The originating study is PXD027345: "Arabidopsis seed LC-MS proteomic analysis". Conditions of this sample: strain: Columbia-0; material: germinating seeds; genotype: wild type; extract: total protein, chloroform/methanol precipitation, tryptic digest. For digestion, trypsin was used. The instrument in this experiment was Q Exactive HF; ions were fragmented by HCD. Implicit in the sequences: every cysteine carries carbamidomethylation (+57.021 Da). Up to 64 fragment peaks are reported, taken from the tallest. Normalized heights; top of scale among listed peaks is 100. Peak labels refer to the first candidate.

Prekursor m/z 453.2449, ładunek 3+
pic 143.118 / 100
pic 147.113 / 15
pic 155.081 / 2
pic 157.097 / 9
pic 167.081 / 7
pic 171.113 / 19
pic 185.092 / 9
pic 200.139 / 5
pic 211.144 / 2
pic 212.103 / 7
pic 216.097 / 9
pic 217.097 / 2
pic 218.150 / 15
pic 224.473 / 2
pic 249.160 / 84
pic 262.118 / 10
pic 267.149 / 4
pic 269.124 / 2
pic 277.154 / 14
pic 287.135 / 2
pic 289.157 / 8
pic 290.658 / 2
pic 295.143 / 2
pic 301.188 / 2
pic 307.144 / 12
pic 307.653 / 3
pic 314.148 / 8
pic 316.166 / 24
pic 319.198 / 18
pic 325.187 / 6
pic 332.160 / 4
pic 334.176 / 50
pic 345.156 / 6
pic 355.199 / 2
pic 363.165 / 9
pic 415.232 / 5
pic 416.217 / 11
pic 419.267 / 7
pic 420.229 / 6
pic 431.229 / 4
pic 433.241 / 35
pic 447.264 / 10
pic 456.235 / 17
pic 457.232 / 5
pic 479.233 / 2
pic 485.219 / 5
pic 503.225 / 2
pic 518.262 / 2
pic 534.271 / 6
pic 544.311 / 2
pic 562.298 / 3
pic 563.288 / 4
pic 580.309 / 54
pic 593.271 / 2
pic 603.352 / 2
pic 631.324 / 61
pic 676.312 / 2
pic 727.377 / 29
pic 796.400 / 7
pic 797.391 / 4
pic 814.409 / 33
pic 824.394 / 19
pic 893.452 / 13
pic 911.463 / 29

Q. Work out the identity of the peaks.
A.
* 147.113 = y1 +K
* 218.150 = y2 +A
* 319.198 = y3 +T
* 433.241 = y4 +N
* 580.309 = y5 +F
* 290.658 = y5²⁺
* 727.377 = y6 +F
* 814.409 = y7 +S
* 911.463 = y8 +P
* 456.235 = y8²⁺
* 171.113 = b2 +GL
* 334.176 = b3 +Y
* 447.264 = b4 +L
* 544.311 = b5 +P
* 200.139 = y2-H2O
* 301.188 = y3-H2O
* 415.232 = y4-H2O
* 416.217 = y4-NH3
* 562.298 = y5-H2O
* 563.288 = y5-NH3
* 796.400 = y7-H2O
* 893.452 = y8-H2O
* 316.166 = b3-H2O
* 143.118 = a2
* 419.267 = a4
* 157.097 = int. PS-CO
* 167.081 = int. PS-H2O
* 185.092 = int. PS
* 211.144 = int. LP
* 216.097 = int. NT
* 249.160 = int. LY-CO
* 262.118 = int. FN
* 267.149 = int. FF-CO
* 269.124 = int. NTA-H2O
* 277.154 = int. LY
* 287.135 = int. NTA
* 295.143 = int. FF
* 314.148 = int. PSF-H2O
* 332.160 = int. PSF
* 345.156 = int. FNT-H2O
* 363.165 = int. FNT
* 593.271 = int. PSFFN

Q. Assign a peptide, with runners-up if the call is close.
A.
#1 GLYLPSFFNTAK - firm

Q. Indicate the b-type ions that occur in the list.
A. b2, b3, b4 and b5.